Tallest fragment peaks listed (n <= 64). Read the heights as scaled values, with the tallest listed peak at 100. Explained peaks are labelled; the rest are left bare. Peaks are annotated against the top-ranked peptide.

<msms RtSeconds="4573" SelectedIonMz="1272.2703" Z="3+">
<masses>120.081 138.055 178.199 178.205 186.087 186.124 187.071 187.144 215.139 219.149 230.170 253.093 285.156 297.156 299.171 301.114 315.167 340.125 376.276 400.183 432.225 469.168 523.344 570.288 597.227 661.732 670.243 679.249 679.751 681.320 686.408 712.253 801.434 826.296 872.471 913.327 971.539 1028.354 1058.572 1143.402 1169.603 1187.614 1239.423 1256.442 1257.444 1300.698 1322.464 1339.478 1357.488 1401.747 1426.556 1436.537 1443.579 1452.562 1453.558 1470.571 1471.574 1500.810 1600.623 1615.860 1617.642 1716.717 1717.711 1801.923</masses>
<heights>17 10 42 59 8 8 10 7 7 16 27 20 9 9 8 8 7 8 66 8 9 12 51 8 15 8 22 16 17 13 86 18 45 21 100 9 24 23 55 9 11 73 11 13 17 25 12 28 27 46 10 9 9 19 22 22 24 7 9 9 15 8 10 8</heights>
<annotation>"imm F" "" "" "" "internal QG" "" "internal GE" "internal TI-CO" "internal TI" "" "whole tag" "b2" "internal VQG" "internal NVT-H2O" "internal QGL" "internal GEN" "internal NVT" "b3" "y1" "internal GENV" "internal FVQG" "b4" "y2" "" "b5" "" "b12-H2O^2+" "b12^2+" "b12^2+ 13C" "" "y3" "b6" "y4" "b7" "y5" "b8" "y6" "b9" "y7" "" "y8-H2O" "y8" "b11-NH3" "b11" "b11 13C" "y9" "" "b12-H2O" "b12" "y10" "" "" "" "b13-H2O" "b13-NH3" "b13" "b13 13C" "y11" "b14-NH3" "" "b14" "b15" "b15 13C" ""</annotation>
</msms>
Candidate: HDSEQDNSDNNTIFVQGLGENVTIESVADYFK(tmt)
Reliability: very high
Close rivals: none
Chemical formula: C161[13C]4H249N42[15N]O61 | Theoretical neutral mass: 3813.7809 Da | Mass error: +2.2 ppm | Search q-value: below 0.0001 | Neutral mass: 3813.789 Da

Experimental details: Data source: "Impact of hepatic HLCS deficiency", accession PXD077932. The biological material was derived from Mus musculus. Recorded for this sample: run type: fraction series; material: liver; genotype: Hlcs floxed; time: 24 h fasted; tmt mix: eGFP-injected control and iCre-injected Hlcs liver knockout; fraction: 14. The enzyme used for digestion was trypsin. Tandem mass spectra were obtained on Orbitrap Fusion Lumos by means of HCD fragmentation.